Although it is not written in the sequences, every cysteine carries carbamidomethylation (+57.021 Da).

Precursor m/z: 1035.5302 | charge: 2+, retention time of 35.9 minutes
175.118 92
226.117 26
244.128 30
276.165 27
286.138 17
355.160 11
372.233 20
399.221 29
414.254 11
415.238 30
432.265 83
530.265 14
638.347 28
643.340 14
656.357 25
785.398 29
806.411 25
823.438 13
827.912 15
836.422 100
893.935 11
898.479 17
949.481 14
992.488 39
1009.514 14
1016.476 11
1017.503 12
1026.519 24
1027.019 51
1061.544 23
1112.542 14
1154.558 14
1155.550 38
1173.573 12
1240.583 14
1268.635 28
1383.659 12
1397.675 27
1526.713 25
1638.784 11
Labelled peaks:
mz,ion
836.422,y12++
175.118,y1
432.265,y3
1027.019,precursor-NH3++
992.488,y7-NH3
1155.550,y8-NH3
244.128,internal DK
415.238,y3-NH3
785.398,b7
399.221,b4
638.347,b6-H2O
1268.635,y9-NH3
1397.675,y10-NH3
806.411,y6-NH3
656.357,b6
1526.713,y11-NH3
1026.519,precursor-H2O++
1061.544,b9
286.138,internal GID
898.479,b8
827.912,y12-NH3++
1009.514,y7
530.265,y4-NH3
1154.558,y8-H2O
823.438,y6
1638.784,b13
414.254,y3-H2O
893.935,y13++
Ranking:
1. LGIDKEELYWYLDTRR (0.99)
Chemical formula: C95H144N24O28 | Calculated monoisotopic mass: 2069.0582 Da | Bond coverage: 9 of 15 | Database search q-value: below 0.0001 | Source protein: Asparagine--tRNA ligase (asnC, A5FME6) | Order not shown by the fragments: L1-I3, K5-E6, Y11-D13, T14-R15

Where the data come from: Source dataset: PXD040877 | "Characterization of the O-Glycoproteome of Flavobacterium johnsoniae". Source organism: Flavobacterium johnsoniae UW101. The sample: strain: UW101; material: soluble fraction; extract: SDS-PAGE gel bands, trypsin digest. Digest: trypsin. Instrument: Orbitrap Fusion Lumos.